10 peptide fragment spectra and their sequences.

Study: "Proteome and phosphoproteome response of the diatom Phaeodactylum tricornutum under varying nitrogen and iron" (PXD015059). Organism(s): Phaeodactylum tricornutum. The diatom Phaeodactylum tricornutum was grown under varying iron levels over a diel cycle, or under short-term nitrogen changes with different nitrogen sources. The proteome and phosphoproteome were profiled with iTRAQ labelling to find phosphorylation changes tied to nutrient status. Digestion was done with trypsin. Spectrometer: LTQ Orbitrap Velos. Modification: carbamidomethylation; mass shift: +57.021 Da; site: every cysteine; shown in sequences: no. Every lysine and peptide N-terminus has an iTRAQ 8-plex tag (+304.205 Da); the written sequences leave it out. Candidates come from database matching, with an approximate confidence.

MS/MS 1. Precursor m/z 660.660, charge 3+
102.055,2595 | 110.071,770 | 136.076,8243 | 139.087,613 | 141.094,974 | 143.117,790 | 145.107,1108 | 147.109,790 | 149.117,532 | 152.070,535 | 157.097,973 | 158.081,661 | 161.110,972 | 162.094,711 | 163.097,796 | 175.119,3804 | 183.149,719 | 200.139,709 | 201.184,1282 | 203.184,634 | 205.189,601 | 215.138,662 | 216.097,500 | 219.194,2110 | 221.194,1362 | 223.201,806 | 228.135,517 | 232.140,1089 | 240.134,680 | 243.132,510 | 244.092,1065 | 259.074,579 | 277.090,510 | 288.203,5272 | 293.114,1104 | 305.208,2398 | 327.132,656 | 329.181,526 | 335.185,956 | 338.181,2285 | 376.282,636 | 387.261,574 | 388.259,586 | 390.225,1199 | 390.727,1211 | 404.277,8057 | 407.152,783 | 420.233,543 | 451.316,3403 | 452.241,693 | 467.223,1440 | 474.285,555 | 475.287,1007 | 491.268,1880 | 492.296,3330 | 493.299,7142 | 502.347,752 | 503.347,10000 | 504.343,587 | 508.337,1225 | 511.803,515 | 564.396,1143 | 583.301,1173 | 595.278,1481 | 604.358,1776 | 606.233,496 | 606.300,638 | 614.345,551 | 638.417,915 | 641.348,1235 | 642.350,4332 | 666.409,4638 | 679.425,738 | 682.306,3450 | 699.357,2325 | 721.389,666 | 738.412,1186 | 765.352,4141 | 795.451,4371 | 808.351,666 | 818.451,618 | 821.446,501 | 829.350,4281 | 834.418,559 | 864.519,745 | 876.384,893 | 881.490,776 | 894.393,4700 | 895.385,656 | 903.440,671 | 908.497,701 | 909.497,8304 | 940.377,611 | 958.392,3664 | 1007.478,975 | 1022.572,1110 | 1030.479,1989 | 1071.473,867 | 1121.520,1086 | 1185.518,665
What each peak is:
mz,ion
175.119,y(1)
338.181,y(2)
467.223,y(3)
595.278,y(4)
682.306,y(5)
829.350,y(6)
958.392,y(7)
1071.473,y(8)
1185.518,y(9)
404.277,b(1)
503.347,b(2)
666.409,b(3)
795.451,b(4)
909.497,b(5)
1022.572,b(6)
765.352,y(6)-CH4SO
894.393,y(7)-CH4SO
940.377,y(7)-H2O
1007.478,y(8)-CH4SO
1121.520,y(9)-CH4SO
376.282,a(1)
638.417,a(3)
200.139,int. NL-CO
215.138,int. LE-CO
216.097,int. SQ
228.135,int. NL
243.132,int. LE
244.092,int. EN
293.114,int. YE
407.152,int. YEN
102.055,E immonium
136.076,Y immonium
Sequence: VVYENLEM[Oxidation]SQEYR - almost certain

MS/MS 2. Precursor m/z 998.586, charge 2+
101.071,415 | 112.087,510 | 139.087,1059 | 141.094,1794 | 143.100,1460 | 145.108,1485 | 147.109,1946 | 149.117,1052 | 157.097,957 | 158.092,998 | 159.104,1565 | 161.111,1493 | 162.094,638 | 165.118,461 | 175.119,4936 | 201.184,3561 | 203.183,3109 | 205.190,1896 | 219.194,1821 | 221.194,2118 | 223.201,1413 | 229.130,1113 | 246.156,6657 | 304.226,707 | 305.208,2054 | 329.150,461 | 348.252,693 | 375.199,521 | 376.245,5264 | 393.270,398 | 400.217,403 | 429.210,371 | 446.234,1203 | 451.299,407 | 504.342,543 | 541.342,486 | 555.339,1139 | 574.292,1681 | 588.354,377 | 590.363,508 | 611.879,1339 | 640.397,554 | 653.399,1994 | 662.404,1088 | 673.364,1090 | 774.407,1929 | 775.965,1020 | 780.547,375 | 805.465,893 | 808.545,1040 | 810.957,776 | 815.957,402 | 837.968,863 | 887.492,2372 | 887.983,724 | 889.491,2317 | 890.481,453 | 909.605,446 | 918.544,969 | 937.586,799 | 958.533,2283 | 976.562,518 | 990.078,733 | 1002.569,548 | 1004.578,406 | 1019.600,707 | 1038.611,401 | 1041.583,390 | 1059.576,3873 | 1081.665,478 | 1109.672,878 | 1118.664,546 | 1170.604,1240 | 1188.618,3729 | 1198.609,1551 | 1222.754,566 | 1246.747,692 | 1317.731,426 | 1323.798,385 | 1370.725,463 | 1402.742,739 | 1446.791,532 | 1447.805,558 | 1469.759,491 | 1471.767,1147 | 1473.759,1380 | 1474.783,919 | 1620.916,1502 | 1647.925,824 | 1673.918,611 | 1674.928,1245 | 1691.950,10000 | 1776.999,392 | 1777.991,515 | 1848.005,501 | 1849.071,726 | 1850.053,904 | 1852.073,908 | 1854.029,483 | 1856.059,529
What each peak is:
mz,ion
175.119,y(1)
246.156,y(2)
375.199,y(3)
446.234,y(4)
574.292,y(5)
673.364,y(6)
774.407,y(7)
887.492,y(8)
958.533,y(9)
1059.576,y(10)
1188.618,y(11)
1620.916,y(12)
810.957,y(12)++
376.245,b(1)
808.545,b(2)
937.586,b(3)
1109.672,b(5)
1222.754,b(6)
611.879,b(6)++
1323.798,b(7)
662.404,b(7)++
775.965,b(9)++
158.092,y(1)-NH3
229.130,y(2)-NH3
429.210,y(4)-NH3
1170.604,y(11)-H2O
653.399,b(7)-H2O++
348.252,a(1)
780.547,a(2)
909.605,a(3)
990.078,parent-NH3++
400.217,int. TVQA
101.071,Q immonium
112.087,R-NH3 immonium
Sequence: AKETALTVQAEAR - almost certain

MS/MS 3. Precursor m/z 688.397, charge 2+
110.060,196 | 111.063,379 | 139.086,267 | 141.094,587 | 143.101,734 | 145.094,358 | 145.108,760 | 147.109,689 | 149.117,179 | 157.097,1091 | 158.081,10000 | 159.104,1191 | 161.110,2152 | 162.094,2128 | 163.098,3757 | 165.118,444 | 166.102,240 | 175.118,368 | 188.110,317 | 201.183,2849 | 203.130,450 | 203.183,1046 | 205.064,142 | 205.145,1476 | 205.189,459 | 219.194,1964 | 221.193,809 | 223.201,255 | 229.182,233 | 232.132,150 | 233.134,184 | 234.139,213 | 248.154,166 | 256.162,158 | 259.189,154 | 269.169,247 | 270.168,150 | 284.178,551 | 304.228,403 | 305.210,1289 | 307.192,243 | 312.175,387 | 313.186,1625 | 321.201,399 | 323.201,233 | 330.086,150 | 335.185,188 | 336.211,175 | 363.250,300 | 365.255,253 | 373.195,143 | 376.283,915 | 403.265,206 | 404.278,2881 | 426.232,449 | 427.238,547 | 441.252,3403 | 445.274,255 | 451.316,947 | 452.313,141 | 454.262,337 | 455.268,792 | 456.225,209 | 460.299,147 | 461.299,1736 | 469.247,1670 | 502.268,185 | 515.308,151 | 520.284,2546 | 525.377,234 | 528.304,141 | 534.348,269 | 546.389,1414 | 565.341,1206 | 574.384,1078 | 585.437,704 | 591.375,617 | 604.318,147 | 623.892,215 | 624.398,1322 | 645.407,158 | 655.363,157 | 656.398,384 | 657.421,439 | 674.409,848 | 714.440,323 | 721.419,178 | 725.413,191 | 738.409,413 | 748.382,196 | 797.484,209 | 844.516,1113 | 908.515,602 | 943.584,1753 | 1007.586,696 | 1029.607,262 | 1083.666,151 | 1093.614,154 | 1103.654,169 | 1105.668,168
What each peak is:
mz,ion
451.316,y(1)
404.278,b(1)
461.299,b(2)
574.384,b(3)
721.419,b(4)
534.348,y(2)-CH4SO
591.375,y(3)-CH4SO
738.409,y(4)-CH4SO
908.515,y(6)-CH4SO
657.421,b(4)-CH4SO
714.440,b(5)-CH4SO
376.283,a(1)
546.389,a(3)
656.398,parent-CH4SO++
305.210,intact tag
Sequence: VGIM[Oxidation]GM[Oxidation]K - highly likely

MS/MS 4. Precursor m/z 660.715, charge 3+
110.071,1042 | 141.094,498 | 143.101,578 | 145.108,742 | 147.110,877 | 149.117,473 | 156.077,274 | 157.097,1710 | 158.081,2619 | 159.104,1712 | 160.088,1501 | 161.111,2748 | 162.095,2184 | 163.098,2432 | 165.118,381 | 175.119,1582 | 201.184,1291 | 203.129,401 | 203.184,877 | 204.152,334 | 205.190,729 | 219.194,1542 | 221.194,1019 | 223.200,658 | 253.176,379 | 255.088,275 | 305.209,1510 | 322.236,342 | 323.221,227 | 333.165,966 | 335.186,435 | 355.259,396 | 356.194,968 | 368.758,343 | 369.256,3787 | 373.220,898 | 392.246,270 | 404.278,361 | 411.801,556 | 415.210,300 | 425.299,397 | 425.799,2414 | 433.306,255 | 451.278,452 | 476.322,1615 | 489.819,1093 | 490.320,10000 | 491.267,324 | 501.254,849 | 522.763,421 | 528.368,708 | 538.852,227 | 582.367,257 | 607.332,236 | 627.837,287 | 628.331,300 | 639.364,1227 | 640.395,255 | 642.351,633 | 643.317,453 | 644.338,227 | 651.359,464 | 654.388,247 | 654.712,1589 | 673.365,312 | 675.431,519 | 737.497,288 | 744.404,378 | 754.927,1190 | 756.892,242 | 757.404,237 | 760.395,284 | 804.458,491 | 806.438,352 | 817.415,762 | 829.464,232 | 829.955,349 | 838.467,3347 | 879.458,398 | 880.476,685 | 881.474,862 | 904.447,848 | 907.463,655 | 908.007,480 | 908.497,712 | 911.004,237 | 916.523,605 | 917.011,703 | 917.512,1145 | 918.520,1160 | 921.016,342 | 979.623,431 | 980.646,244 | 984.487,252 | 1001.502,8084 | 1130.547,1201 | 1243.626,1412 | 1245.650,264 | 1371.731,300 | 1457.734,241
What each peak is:
mz,ion
175.119,y(1)
373.220,y(3)
673.365,y(6)
760.395,y(7)
817.415,y(8)
904.447,y(9)
1001.502,y(10)
501.254,y(10)++
1130.547,y(11)
1243.626,y(12)
369.256,b(1)++
425.799,b(2)++
979.623,b(3)
490.320,b(3)++
538.852,b(4)++
582.367,b(5)++
654.388,b(7)++
754.927,b(9)++
804.458,b(10)++
356.194,y(3)-NH3
984.487,y(10)-NH3
654.712,parent-H2O+++
Sequence: KLEPSGSSNVPTR - almost certain

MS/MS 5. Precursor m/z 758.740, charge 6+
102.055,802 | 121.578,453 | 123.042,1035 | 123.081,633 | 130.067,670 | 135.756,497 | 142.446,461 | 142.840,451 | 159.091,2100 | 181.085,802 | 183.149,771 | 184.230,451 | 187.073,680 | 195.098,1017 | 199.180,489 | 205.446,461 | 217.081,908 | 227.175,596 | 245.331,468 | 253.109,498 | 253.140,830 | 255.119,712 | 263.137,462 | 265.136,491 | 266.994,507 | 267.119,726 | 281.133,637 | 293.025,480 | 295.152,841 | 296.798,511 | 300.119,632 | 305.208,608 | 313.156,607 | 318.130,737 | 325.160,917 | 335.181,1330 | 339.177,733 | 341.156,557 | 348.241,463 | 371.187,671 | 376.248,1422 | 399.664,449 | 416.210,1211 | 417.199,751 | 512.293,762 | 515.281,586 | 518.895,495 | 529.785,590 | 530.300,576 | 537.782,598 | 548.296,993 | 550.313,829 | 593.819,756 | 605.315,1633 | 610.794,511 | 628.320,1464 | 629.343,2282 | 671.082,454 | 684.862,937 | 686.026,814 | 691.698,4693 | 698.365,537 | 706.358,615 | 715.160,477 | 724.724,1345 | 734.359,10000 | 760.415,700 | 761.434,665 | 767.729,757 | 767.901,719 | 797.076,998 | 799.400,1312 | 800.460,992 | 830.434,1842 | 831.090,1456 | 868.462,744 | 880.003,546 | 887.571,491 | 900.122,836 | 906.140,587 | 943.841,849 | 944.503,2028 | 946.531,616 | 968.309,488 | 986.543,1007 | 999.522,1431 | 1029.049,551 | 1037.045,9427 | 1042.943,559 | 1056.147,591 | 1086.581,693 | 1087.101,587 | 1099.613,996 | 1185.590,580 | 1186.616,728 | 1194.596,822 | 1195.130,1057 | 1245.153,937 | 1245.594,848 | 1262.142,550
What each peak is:
mz,ion
512.293,y(4)
698.365,y(6)
799.400,y(7)
999.522,y(9)
1185.590,y(11)
1037.045,y(16)++
691.698,y(16)+++
1086.581,y(17)++
724.724,y(17)+++
767.729,y(18)+++
1194.596,y(19)++
1245.153,y(20)++
830.434,y(20)+++
376.248,b(1)
548.296,b(3)
605.315,b(4)
734.359,b(5)
944.503,b(7)
1186.616,b(9)
187.073,int. GE
199.180,int. LL-CO
217.081,int. ES
227.175,int. LL
300.119,int. TSE-H2O
318.130,int. TSE
417.199,int. TSEV
102.055,E immonium
159.091,W immonium
Sequence: AGDGEPLLESLFWLLLTSEVPTKEQADSLTADLHSR - highly likely

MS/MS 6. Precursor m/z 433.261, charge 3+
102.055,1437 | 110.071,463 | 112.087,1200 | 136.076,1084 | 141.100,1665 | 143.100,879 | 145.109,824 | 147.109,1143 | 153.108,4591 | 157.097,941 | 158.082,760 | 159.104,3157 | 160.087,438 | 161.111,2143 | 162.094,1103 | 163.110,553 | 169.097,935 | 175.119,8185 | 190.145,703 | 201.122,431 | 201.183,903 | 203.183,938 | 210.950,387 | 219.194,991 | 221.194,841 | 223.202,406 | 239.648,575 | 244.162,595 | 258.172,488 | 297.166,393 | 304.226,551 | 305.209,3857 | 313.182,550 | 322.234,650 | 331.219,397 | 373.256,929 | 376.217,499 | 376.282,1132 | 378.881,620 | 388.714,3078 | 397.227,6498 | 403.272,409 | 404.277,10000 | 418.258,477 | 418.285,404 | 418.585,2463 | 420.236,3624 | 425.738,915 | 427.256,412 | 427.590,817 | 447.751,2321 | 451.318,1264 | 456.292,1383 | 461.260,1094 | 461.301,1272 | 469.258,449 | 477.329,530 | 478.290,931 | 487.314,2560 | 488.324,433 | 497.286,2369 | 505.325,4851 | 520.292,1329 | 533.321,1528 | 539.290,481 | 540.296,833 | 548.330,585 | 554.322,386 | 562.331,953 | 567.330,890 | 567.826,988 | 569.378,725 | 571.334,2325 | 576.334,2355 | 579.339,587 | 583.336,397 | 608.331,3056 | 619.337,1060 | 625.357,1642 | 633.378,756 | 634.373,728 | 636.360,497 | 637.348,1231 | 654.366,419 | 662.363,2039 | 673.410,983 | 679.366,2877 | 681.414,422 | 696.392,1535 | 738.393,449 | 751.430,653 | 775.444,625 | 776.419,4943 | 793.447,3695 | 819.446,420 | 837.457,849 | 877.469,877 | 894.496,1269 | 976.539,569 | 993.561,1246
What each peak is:
mz,ion
175.119,y(1)
331.219,y(2)
478.290,y(3)
239.648,y(3)++
625.357,y(4)
313.182,y(4)++
696.392,y(5)
793.447,y(6)
397.227,y(6)++
894.496,y(7)
447.751,y(7)++
404.277,b(1)
505.325,b(2)
562.331,b(7)++
461.260,y(3)-NH3
608.331,y(4)-NH3
679.366,y(5)-NH3
776.419,y(6)-NH3
388.714,y(6)-NH3++
877.469,y(7)-NH3
487.314,b(2)-H2O
376.282,a(1)
477.329,a(2)
427.256,parent-H2O+++
427.590,parent-NH3+++
169.097,int. PA
619.337,int. PAFFR
112.087,R-NH3 immonium
Sequence: VTPAFFRR - almost certain

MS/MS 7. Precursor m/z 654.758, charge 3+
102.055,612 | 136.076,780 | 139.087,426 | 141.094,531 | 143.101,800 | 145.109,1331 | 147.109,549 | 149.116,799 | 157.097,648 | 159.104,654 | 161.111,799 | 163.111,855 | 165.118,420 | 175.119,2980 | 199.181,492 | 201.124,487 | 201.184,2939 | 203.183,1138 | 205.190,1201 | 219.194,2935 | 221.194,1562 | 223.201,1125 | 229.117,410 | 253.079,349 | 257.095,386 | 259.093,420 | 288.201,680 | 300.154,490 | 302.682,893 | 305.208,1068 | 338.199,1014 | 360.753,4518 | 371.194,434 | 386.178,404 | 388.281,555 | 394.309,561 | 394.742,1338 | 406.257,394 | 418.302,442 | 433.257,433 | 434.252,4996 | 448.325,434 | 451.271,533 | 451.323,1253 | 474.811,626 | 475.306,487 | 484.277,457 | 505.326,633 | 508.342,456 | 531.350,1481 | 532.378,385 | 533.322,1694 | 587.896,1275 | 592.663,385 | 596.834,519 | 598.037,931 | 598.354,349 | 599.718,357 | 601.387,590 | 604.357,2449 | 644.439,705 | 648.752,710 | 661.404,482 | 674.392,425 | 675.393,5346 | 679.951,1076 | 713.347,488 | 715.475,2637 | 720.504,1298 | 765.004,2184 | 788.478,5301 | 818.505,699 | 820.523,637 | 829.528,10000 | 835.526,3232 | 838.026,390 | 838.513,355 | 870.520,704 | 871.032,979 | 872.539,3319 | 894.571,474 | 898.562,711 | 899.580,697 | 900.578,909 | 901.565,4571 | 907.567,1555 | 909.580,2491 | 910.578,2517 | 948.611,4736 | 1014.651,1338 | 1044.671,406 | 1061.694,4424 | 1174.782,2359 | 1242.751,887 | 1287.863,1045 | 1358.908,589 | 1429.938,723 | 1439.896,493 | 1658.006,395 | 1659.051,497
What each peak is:
mz,ion
175.119,y(1)
288.201,y(2)
720.504,y(3)
360.753,y(3)++
835.526,y(4)
948.611,y(5)
474.811,y(5)++
1061.694,y(6)
531.350,y(6)++
1174.782,y(7)
587.896,y(7)++
1287.863,y(8)
644.439,y(8)++
1358.908,y(9)
679.951,y(9)++
1429.938,y(10)
715.475,y(10)++
765.004,y(11)++
434.252,b(1)
533.322,b(2)
604.357,b(3)
675.393,b(4)
788.478,b(5)
901.565,b(6)
1014.651,b(7)
1242.751,b(9)
838.026,b(10)++
894.571,b(11)++
818.505,y(4)-NH3
1044.671,y(6)-NH3
1658.006,b(10)-NH3
829.528,b(10)-NH3++
406.257,a(1)
505.326,a(2)
648.752,parent-H2O+++
201.124,int. ID-CO
229.117,int. ID
102.055,E immonium
Sequence: EVAALLLIDKLR - almost certain

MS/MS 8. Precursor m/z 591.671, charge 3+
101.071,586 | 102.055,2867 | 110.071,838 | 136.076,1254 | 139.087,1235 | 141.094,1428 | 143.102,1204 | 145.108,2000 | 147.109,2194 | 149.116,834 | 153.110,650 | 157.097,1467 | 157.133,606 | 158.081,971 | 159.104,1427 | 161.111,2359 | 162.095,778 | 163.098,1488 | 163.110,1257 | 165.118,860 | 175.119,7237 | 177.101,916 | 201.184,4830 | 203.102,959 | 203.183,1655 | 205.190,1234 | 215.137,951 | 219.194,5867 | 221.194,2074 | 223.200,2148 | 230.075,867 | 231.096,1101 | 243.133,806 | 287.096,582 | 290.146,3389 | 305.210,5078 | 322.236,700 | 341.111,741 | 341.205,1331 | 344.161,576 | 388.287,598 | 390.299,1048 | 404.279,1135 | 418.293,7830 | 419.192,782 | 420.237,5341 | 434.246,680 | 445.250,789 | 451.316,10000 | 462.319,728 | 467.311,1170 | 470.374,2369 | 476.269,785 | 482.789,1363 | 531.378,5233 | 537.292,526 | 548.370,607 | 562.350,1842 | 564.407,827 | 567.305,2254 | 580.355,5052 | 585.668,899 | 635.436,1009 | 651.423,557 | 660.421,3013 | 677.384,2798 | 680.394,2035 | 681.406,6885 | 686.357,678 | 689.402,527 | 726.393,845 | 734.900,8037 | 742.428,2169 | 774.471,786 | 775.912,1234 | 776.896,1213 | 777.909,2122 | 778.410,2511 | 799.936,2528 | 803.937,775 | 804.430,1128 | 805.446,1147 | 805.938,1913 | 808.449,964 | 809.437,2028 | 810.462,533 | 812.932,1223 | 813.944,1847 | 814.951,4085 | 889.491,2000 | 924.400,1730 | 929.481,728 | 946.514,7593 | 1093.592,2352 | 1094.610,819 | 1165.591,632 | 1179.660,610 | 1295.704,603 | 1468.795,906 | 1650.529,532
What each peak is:
mz,ion
175.119,y(1)
290.146,y(2)
419.192,y(3)
482.789,y(5)++
677.384,y(8)++
420.237,b(1)
567.305,b(2)
680.394,b(3)
809.437,b(4)
742.428,b(7)++
799.936,b(8)++
585.668,parent-H2O+++
102.055,E immonium
305.210,intact tag
Sequence: DFIELKEDR - almost certain

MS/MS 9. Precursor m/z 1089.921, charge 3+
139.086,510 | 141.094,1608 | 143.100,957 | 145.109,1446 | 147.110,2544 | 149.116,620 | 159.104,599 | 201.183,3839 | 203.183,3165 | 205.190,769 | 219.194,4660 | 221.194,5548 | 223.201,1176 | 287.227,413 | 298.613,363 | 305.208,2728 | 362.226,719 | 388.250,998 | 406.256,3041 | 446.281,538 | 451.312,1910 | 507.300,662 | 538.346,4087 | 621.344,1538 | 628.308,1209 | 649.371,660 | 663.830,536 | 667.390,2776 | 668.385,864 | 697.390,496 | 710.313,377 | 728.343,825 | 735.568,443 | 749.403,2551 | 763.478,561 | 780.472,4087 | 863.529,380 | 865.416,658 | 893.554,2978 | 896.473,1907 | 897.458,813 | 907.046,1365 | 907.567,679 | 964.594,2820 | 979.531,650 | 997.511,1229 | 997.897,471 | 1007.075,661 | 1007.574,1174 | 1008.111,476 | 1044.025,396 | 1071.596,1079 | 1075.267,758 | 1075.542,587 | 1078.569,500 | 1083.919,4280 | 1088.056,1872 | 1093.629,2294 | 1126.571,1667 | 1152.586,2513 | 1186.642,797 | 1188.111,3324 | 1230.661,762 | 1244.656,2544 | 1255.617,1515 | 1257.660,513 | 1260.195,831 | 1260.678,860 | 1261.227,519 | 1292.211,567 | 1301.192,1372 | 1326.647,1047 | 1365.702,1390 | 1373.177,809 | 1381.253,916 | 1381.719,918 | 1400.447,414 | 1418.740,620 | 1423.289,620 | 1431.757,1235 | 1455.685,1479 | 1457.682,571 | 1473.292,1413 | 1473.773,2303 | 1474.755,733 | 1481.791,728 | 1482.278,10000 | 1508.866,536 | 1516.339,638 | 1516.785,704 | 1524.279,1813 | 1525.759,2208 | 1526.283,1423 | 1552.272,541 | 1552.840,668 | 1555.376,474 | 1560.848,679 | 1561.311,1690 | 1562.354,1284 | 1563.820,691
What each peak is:
mz,ion
451.312,y(1)
538.346,y(2)
667.390,y(3)
780.472,y(4)
893.554,y(5)
964.594,y(6)
1093.629,y(7)
763.478,y(8)++
863.529,y(10)++
907.046,y(11)++
1007.075,y(13)++
1071.596,y(14)++
1186.642,y(16)++
1260.195,y(17)++
1381.253,y(19)++
1431.757,y(20)++
406.256,b(1)
507.300,b(2)
621.344,b(3)
749.403,b(4)
896.473,b(5)
997.511,b(6)
1126.571,b(7)
1255.617,b(8)
1326.647,b(9)
1455.685,b(10)
1088.056,b(14)++
1152.586,b(15)++
1188.111,b(16)++
1244.656,b(17)++
1301.192,b(18)++
1365.702,b(19)++
649.371,y(3)-H2O
979.531,b(6)-H2O
1292.211,b(18)-H2O++
1083.919,parent-H2O+++
1007.574,y(13)++ isotope
Sequence: TTNQFTEEAESSLKEAILESK - almost certain

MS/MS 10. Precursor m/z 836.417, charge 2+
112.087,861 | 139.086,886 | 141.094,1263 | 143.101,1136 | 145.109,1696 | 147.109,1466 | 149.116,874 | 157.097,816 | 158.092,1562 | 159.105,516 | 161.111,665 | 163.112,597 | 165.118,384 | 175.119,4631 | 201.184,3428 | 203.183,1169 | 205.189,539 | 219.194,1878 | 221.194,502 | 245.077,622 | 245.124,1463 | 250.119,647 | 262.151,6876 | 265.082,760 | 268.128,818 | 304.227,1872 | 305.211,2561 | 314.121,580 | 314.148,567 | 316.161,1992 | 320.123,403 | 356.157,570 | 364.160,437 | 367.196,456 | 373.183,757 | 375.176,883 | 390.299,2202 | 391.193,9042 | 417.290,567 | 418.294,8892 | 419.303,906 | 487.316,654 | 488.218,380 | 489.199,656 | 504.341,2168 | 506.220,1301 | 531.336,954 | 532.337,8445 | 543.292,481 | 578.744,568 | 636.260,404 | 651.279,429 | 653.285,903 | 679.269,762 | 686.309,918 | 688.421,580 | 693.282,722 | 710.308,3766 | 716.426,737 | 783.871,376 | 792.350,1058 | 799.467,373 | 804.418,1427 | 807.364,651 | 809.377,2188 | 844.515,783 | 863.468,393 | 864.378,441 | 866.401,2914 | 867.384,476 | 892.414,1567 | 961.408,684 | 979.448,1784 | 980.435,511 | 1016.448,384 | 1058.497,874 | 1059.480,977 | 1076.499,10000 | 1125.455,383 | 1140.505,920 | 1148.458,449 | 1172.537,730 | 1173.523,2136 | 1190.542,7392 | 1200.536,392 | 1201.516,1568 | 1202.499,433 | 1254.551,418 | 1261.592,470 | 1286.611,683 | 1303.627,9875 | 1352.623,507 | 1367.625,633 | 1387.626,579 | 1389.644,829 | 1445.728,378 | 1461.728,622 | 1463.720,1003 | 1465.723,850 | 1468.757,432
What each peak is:
mz,ion
175.119,y(1)
262.151,y(2)
391.193,y(3)
506.220,y(4)
653.285,y(5)
710.308,y(6)
809.377,y(7)
1140.505,y(10)
1254.551,y(11)
418.294,b(1)
532.337,b(2)
716.426,b(4)
863.468,b(5)
158.092,y(1)-NH3
245.124,y(2)-NH3
373.183,y(3)-H2O
488.218,y(4)-H2O
489.199,y(4)-NH3
636.260,y(5)-NH3
693.282,y(6)-NH3
792.350,y(7)-NH3
892.414,y(8)-CH4SO
979.448,y(9)-CH4SO
1076.499,y(10)-CH4SO
1190.542,y(11)-CH4SO
390.299,a(1)
504.341,a(2)
804.418,parent-CH4SO++
320.123,int. GFD
112.087,R-NH3 immonium
305.211,intact tag
Sequence: LNPSM[Oxidation]VGFDESR - almost certain